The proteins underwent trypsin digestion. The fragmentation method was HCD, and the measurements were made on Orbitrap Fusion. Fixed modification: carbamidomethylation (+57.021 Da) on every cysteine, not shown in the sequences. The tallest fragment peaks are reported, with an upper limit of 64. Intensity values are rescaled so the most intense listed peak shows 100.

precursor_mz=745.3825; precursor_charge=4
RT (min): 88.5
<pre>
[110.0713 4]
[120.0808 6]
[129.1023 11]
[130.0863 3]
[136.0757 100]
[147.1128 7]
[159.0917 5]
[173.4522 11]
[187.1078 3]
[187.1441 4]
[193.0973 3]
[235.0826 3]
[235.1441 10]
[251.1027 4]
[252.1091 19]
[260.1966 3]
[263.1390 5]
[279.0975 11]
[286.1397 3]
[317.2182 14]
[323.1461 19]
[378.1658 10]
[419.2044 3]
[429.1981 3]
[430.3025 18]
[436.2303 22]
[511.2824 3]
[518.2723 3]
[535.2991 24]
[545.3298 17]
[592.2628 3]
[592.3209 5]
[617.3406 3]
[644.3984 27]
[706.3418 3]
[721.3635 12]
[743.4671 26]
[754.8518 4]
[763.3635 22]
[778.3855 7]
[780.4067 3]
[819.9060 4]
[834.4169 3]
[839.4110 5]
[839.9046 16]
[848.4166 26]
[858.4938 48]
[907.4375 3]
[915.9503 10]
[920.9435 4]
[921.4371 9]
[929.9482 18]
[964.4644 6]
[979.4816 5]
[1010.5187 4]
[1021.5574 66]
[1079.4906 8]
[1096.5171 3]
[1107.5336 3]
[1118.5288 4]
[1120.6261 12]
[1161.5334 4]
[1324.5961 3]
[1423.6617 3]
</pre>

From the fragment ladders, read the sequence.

At charge 4+, a precursor m/z of 745.3825 gives a neutral mass of 2977.501 Da.

y ions, from the C-terminus, starting at water plus a proton (19.018):
y1 147.1128: +128.0950 = K
y2 260.1966: +113.0838 = L/I
y3 317.2182: +57.0216 = G
y4 430.3025: +113.0843 = L/I
y5 545.3298: +115.0273 = D
y6 644.3984: +99.0686 = V
y7 743.4671: +99.0687 = V
y8 858.4938: +115.0267 = D
y9 1021.5574: +163.0636 = Y
y10 1120.6261: +99.0687 = V
Step from the final y ion to the whole peptide (MH+): 1857.88 = a gap, not read here

b series from the N-terminal end, starting value H+ (1.007):
b2 252.1091: +251.1018 = possibly H + N (order not shown)
b3 323.1461: +71.0370 = A
b4 436.2303: +113.0842 = L/I
b5 535.2991: +99.0688 = V
b6 592.3209: +57.0218 = G
b7 721.3635: +129.0426 = E
b8 778.3855: +57.0220 = G
b9 964.4644: +186.0789 = W
b10 1079.4906: +115.0262 = D

Across the two ladders, b 1079.4906 to the complement of y 1120.6261: 779.40 = a gap, not read here

These steps get as far as [251.1018 Da]ALVGEGWD[779.40 Da]VYDVVDLGLK, leaving the gaps open. I and L are not distinguished.

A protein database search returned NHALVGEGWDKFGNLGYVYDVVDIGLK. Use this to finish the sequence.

Gap 251.1018 -> NH (251.102)
Gap 779.40 -> KFGNLGY (779.397)
Its calculated mass is 2977.497 Da, and the precursor gives 2977.501.

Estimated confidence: 0.99
Annotation: 110.07 (immonium H), 120.08 (immonium F), 129.10 (y1-H2O), 130.09 (y1-NH3), 136.08 (immonium Y), 147.11 (y1), 159.09 (immonium W), 235.08 (b2-NH3), 235.14 (YV-CO internal), 251.10 (YD-CO internal), 252.11 (b2), 260.20 (y2), 263.14 (YV internal), 279.10 (YD internal), 286.14 (VGE internal), 317.22 (y3), 323.15 (b3), 378.17 (VYD internal), 419.20 (b4-NH3), 429.20 (DVVD internal), 430.30 (y4), 436.23 (b4), 511.28 (y9++), 518.27 (b5-NH3), 535.30 (b5), 545.33 (y5), 592.32 (b6), 644.40 (y6), 706.34 (b13++), 721.36 (b7), 743.47 (y7), 754.85 (b14-NH3++), 763.36 (b14++), 778.39 (b8), 819.91 (b15++), 839.41 (b16-H2O++), 839.90 (b16-NH3++), 848.42 (b16++), 858.49 (y8), 920.94 (b17-H2O++), 921.44 (b17-NH3++), 929.95 (b17++), 964.46 (b9), 979.48 (b18++), 1021.56 (y9), 1079.49 (b10), 1118.53 (b20++), 1120.63 (y10)